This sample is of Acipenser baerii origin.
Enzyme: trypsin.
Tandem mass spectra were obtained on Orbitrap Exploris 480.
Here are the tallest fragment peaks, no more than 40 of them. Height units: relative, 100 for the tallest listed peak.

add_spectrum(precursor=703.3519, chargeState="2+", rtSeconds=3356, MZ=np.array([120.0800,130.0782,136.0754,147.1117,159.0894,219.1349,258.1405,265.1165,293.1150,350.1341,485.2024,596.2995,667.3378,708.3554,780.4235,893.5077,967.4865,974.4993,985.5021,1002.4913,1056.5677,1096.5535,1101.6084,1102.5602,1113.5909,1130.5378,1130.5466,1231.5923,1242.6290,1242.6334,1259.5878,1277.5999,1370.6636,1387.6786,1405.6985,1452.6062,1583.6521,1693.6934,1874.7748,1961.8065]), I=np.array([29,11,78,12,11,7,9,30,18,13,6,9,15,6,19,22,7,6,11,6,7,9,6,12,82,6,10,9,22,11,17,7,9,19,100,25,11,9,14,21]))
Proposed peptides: no peptide assigned
Precursor neutral mass: 1404.689 Da